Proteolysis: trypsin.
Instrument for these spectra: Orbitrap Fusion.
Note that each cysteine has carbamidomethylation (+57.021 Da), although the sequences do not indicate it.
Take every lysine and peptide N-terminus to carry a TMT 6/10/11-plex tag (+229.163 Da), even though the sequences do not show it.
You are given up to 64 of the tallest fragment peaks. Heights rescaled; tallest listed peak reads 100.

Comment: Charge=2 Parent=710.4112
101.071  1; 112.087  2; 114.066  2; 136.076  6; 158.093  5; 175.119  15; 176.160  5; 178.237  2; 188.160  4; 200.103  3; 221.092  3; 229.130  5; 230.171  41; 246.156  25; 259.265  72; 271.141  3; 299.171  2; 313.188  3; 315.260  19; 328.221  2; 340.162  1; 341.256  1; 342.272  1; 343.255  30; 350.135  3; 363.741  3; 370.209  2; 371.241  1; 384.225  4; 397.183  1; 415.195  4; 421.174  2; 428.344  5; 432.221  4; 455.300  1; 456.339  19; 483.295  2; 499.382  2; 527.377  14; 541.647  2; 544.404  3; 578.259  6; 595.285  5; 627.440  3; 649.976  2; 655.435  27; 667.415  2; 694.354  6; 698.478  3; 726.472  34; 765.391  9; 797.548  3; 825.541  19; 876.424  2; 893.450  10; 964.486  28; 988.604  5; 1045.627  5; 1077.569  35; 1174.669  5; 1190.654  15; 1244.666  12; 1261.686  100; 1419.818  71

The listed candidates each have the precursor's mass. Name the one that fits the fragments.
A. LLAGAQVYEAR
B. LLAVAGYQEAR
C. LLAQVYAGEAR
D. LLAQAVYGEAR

Option D, LLAQAVYGEAR. How many b and y ions does each candidate match? 12 for A, 10 for B, 14 for C and 18 for D.

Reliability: 0.99
Identified fragments:
1419.818 p
230.171 cleaved tag
1077.569 y10
726.472 b5
343.255 b1
964.486 y9
655.435 b4
246.156 y2
825.541 b6
456.339 b2
315.260 a1
175.119 y1
527.377 b3
893.450 y8
765.391 y7
136.076 Y immonium
578.259 y5-NH3
694.354 y6
158.093 y1-NH3
229.130 y2-NH3
988.604 b7
1045.627 b8
1174.669 b9
595.285 y5
428.344 a2
432.221 y4
415.195 y4-NH3
384.225 internal LAQA
271.141 internal AQA
627.440 a4
797.548 a6
350.135 internal YGE
698.478 a5
313.188 internal LAQ
221.092 internal YG
200.103 internal AQ
421.174 internal YGEA
876.424 y8-NH3
370.209 internal AQAV
499.382 a3
299.171 internal QAV
112.087 R-NH3 immonium
101.071 Q immonium